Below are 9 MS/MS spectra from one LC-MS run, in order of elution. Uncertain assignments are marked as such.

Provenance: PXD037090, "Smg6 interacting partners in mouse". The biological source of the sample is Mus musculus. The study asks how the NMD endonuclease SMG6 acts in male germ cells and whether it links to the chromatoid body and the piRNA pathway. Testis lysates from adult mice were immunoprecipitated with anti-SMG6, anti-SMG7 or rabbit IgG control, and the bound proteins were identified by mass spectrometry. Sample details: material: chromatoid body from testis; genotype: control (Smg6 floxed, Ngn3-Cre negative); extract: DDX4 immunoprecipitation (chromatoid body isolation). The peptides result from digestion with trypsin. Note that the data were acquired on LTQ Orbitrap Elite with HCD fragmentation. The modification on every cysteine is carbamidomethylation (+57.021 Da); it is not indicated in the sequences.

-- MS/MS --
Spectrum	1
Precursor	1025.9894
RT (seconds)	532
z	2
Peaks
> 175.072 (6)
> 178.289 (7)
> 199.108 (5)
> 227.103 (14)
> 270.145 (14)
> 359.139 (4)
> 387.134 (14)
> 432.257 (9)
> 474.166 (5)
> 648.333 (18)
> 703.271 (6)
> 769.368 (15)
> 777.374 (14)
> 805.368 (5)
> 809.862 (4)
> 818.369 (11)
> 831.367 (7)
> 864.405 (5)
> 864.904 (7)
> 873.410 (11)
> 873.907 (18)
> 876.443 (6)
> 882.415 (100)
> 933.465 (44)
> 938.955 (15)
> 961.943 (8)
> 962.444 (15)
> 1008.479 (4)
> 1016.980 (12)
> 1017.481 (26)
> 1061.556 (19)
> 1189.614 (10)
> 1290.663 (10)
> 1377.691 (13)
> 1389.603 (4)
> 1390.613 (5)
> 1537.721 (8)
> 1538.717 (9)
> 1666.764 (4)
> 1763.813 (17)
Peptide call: SSLPECSTQKGVESEREK [0.99]
Chemical formula: C82H139N25O34S
Calculated mass: 2049.9637 Da
Explained intensity: 84%
Neutral mass: 2049.964 Da
Identified fragments: 432.257 y3, 648.333 y5, 777.374 y6, 876.443 y7, 933.465 y8, 1061.556 y9, 1189.614 y10, 1290.663 y11, 1377.691 y12, 1537.721 y13, 769.368 y13^2, 1666.764 y14, 1763.813 y15, 882.415 y15^2, 938.955 y16^2, 175.072 b2, 873.410 y15-H2O^2, 873.907 y15-NH3^2, 270.145 b3-H2O, 1016.980 parent-H2O^2, 1017.481 parent-NH3^2, 199.108 internal PE-CO, 227.103 internal PE, 387.134 internal PEC, 474.166 internal PECS, 703.271 internal PECSTQ, 1538.717 y13 isotope

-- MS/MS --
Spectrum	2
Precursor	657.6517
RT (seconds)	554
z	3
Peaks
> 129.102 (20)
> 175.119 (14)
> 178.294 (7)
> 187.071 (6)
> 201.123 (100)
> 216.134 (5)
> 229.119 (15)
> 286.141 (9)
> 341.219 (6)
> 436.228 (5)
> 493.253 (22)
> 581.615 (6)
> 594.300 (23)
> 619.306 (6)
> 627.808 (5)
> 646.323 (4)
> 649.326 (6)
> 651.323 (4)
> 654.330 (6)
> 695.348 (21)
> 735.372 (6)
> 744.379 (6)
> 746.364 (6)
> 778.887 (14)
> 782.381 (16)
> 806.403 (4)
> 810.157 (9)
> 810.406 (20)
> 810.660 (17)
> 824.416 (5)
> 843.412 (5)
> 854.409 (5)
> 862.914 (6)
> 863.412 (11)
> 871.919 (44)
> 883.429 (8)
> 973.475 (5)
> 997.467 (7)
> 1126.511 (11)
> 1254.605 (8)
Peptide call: DIGESSKKENTSTTGGFGR [0.99]
Chemical formula: C80H131N25O33
Calculated mass: 1969.9341 Da
Explained intensity: 74%
Neutral mass: 1969.933 Da
Identified fragments: 175.119 y1, 436.228 y4, 493.253 y5, 594.300 y6, 695.348 y7, 782.381 y8, 883.429 y9, 997.467 y10, 1126.511 y11, 1254.605 y12, 627.808 y12^2, 735.372 y14^2, 778.887 y15^2, 843.412 y16^2, 871.919 y17^2, 581.615 y17^3, 619.306 y18^3, 229.119 b2, 286.141 b3, 862.914 y17-H2O^2, 863.412 y17-NH3^2, 201.123 a2, 187.071 internal GE, 216.134 internal SK

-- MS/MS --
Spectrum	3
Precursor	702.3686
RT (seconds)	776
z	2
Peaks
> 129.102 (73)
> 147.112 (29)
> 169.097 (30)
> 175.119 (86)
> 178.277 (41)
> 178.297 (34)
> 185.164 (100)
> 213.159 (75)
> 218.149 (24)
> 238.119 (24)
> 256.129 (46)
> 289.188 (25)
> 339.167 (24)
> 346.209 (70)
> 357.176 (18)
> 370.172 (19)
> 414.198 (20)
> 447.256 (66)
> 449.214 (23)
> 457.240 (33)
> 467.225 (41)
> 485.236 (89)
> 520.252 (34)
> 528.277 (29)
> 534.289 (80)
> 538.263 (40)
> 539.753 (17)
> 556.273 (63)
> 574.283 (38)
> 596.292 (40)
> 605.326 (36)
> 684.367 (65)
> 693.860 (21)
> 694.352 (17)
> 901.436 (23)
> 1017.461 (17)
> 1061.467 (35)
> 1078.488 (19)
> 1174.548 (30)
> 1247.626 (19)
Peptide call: LVLCEETVRER [0.90]
Chemical formula: C58H102N18O20S
Calculated mass: 1402.7238 Da
Explained intensity: 28%
Neutral mass: 1402.723 Da
Identified fragments: 175.119 y1, 1078.488 y8, 539.753 y8^2, 596.292 y9^2, 213.159 b2, 901.436 y7-NH3, 1061.467 y8-NH3, 1174.548 y9-NH3, 185.164 a2, 693.860 parent-NH3^2

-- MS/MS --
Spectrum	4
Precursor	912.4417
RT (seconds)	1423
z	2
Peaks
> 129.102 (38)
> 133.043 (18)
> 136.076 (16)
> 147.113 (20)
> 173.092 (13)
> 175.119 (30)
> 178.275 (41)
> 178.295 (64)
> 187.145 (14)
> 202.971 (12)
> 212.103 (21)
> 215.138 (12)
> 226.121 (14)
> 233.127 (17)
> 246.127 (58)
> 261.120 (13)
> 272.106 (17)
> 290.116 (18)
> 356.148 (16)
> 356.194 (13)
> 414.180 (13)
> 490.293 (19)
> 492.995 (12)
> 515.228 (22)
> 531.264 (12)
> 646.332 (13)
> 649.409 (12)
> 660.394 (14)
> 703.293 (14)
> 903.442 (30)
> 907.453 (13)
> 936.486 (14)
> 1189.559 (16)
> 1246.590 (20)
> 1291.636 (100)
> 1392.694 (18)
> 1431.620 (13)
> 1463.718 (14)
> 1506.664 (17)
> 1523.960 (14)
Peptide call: MGTAATPEEFEAVTELK [0.99]
Chemical formula: C79H126N18O29S
Calculated mass: 1822.8659 Da
Explained intensity: 44%
Neutral mass: 1822.869 Da
Identified fragments: 147.113 y1, 490.293 y4, 660.394 y6, 936.486 y8, 1291.636 y11, 646.332 y11^2, 1392.694 y12, 1463.718 y13, 290.116 b3, 129.102 y1-H2O, 272.106 b3-H2O, 414.180 b5-H2O, 515.228 b6-H2O, 903.442 parent-H2O^2, 356.148 internal PEE, 703.293 internal PEEFEA

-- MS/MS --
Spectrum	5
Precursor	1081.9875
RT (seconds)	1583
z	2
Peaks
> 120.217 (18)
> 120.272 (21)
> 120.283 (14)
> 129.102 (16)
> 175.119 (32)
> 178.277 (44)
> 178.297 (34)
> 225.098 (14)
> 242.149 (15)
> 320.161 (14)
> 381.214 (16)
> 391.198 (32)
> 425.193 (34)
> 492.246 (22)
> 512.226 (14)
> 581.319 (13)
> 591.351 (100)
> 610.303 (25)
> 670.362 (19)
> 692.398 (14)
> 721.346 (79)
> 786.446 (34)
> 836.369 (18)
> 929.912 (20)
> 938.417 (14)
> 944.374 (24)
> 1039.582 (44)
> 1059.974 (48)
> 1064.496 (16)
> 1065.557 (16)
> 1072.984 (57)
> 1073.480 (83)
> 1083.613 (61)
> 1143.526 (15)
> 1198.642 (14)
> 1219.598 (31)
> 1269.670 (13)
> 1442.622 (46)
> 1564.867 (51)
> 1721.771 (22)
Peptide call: TWHSWMDNIRDWCISR [0.90]
Chemical formula: C95H135N29O26S2
Calculated mass: 2161.9574 Da
Explained intensity: 42%
Neutral mass: 2161.960 Da
Identified fragments: 175.119 y1, 721.346 y5, 836.369 y6, 1219.598 y9, 610.303 y9^2, 938.417 y14^2, 425.193 b3, 512.226 b4, 944.374 b7, 1442.622 b11, 1721.771 y13-NH3, 929.912 y14-NH3^2, 1072.984 parent-H2O^2, 1073.480 parent-NH3^2, 225.098 internal HS

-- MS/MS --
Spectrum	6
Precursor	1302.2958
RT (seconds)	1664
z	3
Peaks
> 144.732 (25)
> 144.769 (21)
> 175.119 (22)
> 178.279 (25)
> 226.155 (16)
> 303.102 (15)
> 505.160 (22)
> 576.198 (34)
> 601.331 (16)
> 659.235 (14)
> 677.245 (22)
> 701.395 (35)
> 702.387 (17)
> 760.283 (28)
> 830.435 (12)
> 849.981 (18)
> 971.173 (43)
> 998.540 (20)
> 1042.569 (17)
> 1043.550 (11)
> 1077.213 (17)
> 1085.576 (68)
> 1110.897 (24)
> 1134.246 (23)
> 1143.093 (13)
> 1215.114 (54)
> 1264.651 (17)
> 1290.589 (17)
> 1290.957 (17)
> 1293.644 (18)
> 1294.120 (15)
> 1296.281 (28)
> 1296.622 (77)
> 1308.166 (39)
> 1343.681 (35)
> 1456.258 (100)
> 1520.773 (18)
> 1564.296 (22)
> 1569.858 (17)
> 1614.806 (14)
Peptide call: (ac)-MESDATTSEPKASVGSDSSPAEQTVLATLRDSVAAPTR [0.90]
Chemical formula: C160H266N46O65S
Calculated mass: 3903.8644 Da
Explained intensity: 69%
Neutral mass: 3903.866 Da
Identified fragments: 175.119 y1, 701.395 y7, 849.981 y16^2, 998.540 y19^2, 1085.576 y21^2, 1143.093 y22^2, 1215.114 y24^2, 1264.651 y25^2, 1308.166 y26^2, 1343.681 y27^2, 1456.258 y29^2, 1520.773 y30^2, 1564.296 y31^2, 1614.806 y32^2, 303.102 b2, 505.160 b4, 576.198 b5, 677.245 b6, 659.235 b6-H2O, 760.283 b7-H2O, 1296.281 parent-H2O^3, 1296.622 parent-NH3^3, 226.155 internal PK

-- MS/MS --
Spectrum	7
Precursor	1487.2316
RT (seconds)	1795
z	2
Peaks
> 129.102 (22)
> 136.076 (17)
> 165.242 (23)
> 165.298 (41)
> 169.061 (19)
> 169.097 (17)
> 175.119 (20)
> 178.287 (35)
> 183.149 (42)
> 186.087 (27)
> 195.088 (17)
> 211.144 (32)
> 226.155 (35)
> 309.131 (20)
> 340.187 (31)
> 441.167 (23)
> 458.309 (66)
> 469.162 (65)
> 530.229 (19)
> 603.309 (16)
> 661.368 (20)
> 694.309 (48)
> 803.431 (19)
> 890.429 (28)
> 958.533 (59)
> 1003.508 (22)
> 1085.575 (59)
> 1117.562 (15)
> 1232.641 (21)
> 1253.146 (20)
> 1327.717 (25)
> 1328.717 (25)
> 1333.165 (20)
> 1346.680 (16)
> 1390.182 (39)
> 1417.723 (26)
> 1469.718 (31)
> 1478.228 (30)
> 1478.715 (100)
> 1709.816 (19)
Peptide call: GHNCPKPVLNFYEANFPANVMDVIAR [0.99]
Chemical formula: C133H201N37O37S2
Calculated mass: 2972.4426 Da
Explained intensity: 64%
Neutral mass: 2972.449 Da
Identified fragments: 175.119 y1, 458.309 y4, 803.431 y7, 1085.575 y10, 1232.641 y11, 1346.680 y12, 1417.723 y13, 1709.816 y15, 1253.146 y22^2, 1333.165 y23^2, 1390.182 y24^2, 195.088 b2, 309.131 b3, 469.162 b4, 694.309 b6, 890.429 b8, 1003.508 b9, 1117.562 b10, 441.167 a4, 1478.228 parent-H2O^2, 1478.715 parent-NH3^2, 169.097 internal PA, 186.087 internal AN, 226.155 internal PK, 136.076 Y immonium

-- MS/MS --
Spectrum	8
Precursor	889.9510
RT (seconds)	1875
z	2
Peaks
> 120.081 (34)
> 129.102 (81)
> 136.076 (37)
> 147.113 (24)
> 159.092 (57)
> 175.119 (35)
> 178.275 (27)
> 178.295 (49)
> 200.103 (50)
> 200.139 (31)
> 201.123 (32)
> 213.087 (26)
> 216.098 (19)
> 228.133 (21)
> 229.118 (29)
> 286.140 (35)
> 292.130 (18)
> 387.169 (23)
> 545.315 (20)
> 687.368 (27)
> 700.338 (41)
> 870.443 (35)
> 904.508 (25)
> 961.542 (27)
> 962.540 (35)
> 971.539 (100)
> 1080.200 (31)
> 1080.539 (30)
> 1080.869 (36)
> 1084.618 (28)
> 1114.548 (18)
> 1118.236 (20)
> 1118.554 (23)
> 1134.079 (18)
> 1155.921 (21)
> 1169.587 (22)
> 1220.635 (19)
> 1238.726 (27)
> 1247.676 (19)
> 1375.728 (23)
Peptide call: VAGTPELSVEWYKDGK [0.55]; or NICVATSEKVGRAMSR [0.15]; or anything else [0.30]
Neutral mass: 1777.887 Da
Identified fragments for the first candidate: 147.113 y1, 228.133 b3, 1169.587 b11, 129.102 y1-H2O, 200.139 a3, 136.076 Y immonium, 159.092 W immonium

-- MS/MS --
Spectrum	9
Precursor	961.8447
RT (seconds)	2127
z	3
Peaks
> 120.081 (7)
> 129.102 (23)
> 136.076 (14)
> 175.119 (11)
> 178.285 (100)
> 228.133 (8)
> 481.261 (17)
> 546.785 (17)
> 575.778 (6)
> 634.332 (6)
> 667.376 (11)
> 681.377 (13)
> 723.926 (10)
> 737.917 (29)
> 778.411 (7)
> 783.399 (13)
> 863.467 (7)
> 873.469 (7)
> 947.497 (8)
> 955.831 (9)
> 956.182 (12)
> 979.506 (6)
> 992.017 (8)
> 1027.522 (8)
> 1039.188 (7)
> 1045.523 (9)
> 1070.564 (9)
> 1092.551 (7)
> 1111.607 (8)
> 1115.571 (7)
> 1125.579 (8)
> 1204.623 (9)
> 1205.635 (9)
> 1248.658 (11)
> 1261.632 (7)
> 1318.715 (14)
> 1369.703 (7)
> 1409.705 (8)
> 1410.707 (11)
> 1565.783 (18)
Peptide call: RRGPGGTLPGPAMLIPELCYLTGLTDK [0.60]; or anything else [0.40]
Neutral mass: 2882.512 Da
Identified fragments: 634.332 y6, 1409.705 y12, 1248.658 b13, 681.377 b14^2, 737.917 b15^2, 1125.579 b21^2, 1204.623 b23^2, 129.102 y1-H2O, 955.831 parent-H2O^3, 956.182 parent-NH3^3, 136.076 Y immonium, 1410.707 y12 isotope